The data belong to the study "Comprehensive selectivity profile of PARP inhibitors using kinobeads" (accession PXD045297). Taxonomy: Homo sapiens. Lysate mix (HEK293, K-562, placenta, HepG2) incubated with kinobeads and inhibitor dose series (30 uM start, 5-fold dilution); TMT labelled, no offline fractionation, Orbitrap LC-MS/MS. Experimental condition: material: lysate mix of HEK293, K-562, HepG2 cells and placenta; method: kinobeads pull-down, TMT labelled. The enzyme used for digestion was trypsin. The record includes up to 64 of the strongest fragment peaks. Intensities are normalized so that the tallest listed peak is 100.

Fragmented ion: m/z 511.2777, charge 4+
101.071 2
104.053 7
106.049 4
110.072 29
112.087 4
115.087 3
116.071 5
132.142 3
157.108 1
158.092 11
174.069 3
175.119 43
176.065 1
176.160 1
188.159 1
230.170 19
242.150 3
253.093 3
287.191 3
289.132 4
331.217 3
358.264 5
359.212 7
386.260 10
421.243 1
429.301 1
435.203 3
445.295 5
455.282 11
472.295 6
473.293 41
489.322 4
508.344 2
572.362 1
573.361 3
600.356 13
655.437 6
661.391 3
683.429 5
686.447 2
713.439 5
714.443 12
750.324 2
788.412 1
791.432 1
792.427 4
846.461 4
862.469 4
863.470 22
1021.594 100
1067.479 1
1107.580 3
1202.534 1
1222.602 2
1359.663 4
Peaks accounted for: 175.119 is y1 +R | 435.203 is y3 +ME | 750.324 is y5 +WE | 1107.580 is y6 +K(tmt) | 1222.602 is y7 +D | 1359.663 is y8 +H | 287.191 is b1 +(tmt)-G | 386.260 is b2 +V | 473.293 is b3 +S | 683.429 is b5 +PI | 157.108 is y1-H2O | 158.092 is y1-NH3 | 455.282 is b3-H2O | 358.264 is a2 | 445.295 is a3 | 655.437 is a5 | 253.093 is int(HD) | 788.412 is int(DK(tmt)WE) | 104.053 is imm(M) | 110.072 is imm(H) | 112.087 is imm(R-NH3) | 230.170 is whole tag
Putative peptide: (tmt)-GVSPIHDK(tmt)WEMER (confidence 0.99)
Monoisotopic mass: 2041.0821 Da
Error: -0.2 ppm
Backbone bonds with an ion: 9 of 12
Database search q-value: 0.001
Measured neutral mass: 2041.082 Da
Cleavage: one end was not made by the enzyme